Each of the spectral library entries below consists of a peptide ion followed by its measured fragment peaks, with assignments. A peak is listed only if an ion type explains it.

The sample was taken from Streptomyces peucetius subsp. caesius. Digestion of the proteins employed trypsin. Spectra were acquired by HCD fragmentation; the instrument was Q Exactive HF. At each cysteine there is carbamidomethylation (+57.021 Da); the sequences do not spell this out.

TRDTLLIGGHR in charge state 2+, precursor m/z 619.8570
1064.582 <13.8> b10
1037.594 <8.5> a10 isotope
1036.597 <7.7> a10
981.550 <24.4> y9
963.548 <9.0> y9-H2O
927.525 <12.8> b9
866.522 <20.9> y8
765.471 <9.1> y7
652.382 <17.0> y6
611.347 <23.2> prec-NH3 2+
610.848 <18.1> prec-H2O 2+
569.335 <6.5> y10 2+
539.307 <20.2> y5
426.223 <14.2> y4
373.185 <13.1> b3
258.153 <9.2> b2
241.130 <21.9> b2-NH3
175.119 <100.0> y1
158.093 <23.0> y1-NH3
112.087 <9.0> imm. R-NH3
110.072 <28.4> imm. H
86.097 <18.4> imm. L/I
Estimated probability: 90%

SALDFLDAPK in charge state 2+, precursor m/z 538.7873
918.500 <5.7> y8
805.409 <17.8> y7
690.382 <15.9> y6
543.314 <7.5> y5
491.216 <2.5> internal DFLD
430.231 <8.0> y4
376.187 <6.3> internal LDF
315.203 <11.3> y3
300.157 <2.2> internal ALD
272.161 <3.6> b3
263.105 <3.8> internal DF
254.150 <3.3> b3-H2O
244.166 <28.3> y2
235.109 <3.1> internal DF-CO
229.119 <6.1> internal LD
227.140 <3.0> y2-NH3
226.155 <6.6> y2-H2O
201.124 <7.5> internal LD-CO
185.129 <2.5> internal AL
169.097 <2.9> internal AP
159.077 <26.6> b2
157.134 <7.2> internal AL-CO
147.113 <11.1> y1
141.103 <2.3> internal AP-CO
131.082 <40.9> a2
130.087 <6.6> y1-NH3
129.103 <13.4> y1-H2O
120.081 <16.7> imm. F
86.097 <100.0> imm. L/I
84.081 <12.1> imm. K-NH3
Estimated probability: 99%

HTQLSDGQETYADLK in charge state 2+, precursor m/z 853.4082
1568.746 <12.5> y14
1559.681 <8.5> b14
1467.694 <14.2> y13
1450.653 <20.0> y13-NH3
1446.596 <21.8> b13
1429.599 <9.6> b13-NH3
1339.635 <22.5> y12
1226.556 <36.3> y11
1139.520 <22.8> y10
1080.458 <13.2> b10-NH3
1079.474 <14.8> b10-H2O
1024.493 <33.6> y9
996.434 <15.1> b9
844.394 <45.8> prec-H2O 2+
839.406 <12.4> y7
739.336 <10.1> b7
710.363 <20.0> y6
682.308 <17.0> b6
664.305 <17.2> b6-H2O
609.323 <22.4> y5
480.254 <20.1> b4
446.261 <17.2> y4
375.223 <31.2> y3
367.171 <20.5> b3
350.134 <18.8> internal YAD
260.197 <83.2> y2
239.114 <100.0> b2
230.113 <21.5> internal TQ
211.119 <12.1> a2
147.113 <43.9> y1
136.076 <29.6> imm. Y
130.086 <29.9> y1-NH3
129.103 <50.8> y1-H2O
Estimated probability: 99%

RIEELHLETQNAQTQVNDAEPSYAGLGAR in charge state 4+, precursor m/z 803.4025
1419.691 <2.8> y14
1320.618 <9.4> y13
1206.573 <4.7> y12
1188.558 <5.5> y12-H2O
1160.550 <3.1> b20 2+
1091.550 <8.9> y11
1060.512 <3.1> b18 2+
1020.524 <18.1> y10
1002.486 <11.1> y10-H2O
945.982 <3.7> b16 2+
896.452 <11.1> b15 2+
891.470 <100.0> y9
887.451 <5.4> b15-H2O 2+
873.448 <3.5> y9-H2O
832.425 <7.6> b14 2+
823.413 <5.9> b14-H2O 2+
794.415 <13.2> y8
781.900 <13.8> b13 2+
778.423 <11.0> b6
773.384 <4.0> b13-NH3 2+
718.372 <14.7> b12 2+ isotope
717.870 <14.6> b12 2+
707.383 <10.2> y7
682.355 <15.6> b11 2+
641.359 <7.0> b5
625.332 <7.4> b10 2+
616.322 <3.2> b10-H2O 2+
561.297 <4.0> b9 2+
555.288 <6.6> b14 3+
544.321 <11.5> y6
528.278 <5.6> b4
510.776 <4.3> b8 2+
473.285 <12.5> y5
446.240 <16.2> y9 2+
399.234 <2.9> b3
389.714 <3.3> b6 2+
329.145 <3.7> internal VND
303.176 <5.8> y3
301.116 <5.9> internal NDA
230.113 <7.9> internal TQ
230.077 <5.2> internal ND
Estimated probability: 99%

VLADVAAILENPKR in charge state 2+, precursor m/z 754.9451
1296.731 <40.4> y12
1225.690 <21.2> y11
1110.662 <25.6> y10
1011.597 <100.0> y9
940.558 <78.7> y8
869.525 <49.9> y7
643.350 <27.1> y5
640.371 <11.0> b7
569.329 <9.1> b6
514.309 <32.5> y4
498.292 <8.3> b5
400.268 <14.8> y3
399.222 <40.1> b4
371.231 <8.8> a4
357.178 <15.5> internal LEN
300.155 <24.9> internal LAD
286.139 <27.3> internal ADV
284.198 <15.1> b3
242.150 <8.2> internal VAA
215.104 <8.5> internal DV
213.160 <79.4> b2
187.107 <7.7> internal DV-CO
185.165 <80.0> a2
175.120 <41.2> y1
171.113 <9.9> internal VA
143.118 <10.5> internal VA-CO
Estimated probability: 99%